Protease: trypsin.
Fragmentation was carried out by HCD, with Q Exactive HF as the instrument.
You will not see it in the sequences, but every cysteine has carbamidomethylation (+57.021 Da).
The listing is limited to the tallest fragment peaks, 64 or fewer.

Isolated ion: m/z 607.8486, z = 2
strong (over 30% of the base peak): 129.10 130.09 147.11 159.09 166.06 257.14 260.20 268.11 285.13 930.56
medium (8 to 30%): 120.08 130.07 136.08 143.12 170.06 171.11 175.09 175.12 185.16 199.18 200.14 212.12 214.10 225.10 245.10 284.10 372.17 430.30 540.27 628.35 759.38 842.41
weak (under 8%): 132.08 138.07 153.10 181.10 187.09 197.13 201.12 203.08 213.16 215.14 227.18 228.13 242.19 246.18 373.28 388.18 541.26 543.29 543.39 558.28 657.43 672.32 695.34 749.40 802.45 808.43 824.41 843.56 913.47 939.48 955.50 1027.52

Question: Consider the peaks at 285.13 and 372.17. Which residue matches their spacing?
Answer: Peak-to-peak difference 87.04; matches serine (S), residue mass 87.03.

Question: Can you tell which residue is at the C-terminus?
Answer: It is lysine (K).

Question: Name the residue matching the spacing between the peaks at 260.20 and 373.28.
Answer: Delta = 113.08; match: leucine or isoleucine (L/I) (residue mass 113.08).

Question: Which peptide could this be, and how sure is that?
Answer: FHSSVNLGILK (0.99)

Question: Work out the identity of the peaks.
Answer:
mz,ion
147.11,y(1)+
260.20,y(2)+
373.28,y(3)+
430.30,y(4)+
543.39,y(5)+
657.43,y(6)+
930.56,y(9)+
285.13,b(2)+
372.17,b(3)+
672.32,b(6)+
842.41,b(8)+
955.50,b(9)+
129.10,y(1)-H2O+
130.09,y(1)-NH3+
242.19,y(2)-H2O+
824.41,b(8)-H2O+
257.14,a(2)+
143.12,int LG-CO
171.11,int LG
199.18,int IL-CO
200.14,int NL-CO
225.10,int HS
227.18,int IL
228.13,int NL
388.18,int SSVN
120.08,F immonium

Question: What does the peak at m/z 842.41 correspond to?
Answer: m/z 842.41 is labelled b(8)+, which refers to the first 8 residues (FHSSVNLG), charge 1+.

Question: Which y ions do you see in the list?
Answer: y1, y2, y3, y4, y5, y6 and y9.

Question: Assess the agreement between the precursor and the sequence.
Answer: Calculation gives m/z 607.8482, hence an error of +0.6 ppm.

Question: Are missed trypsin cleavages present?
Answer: Zero.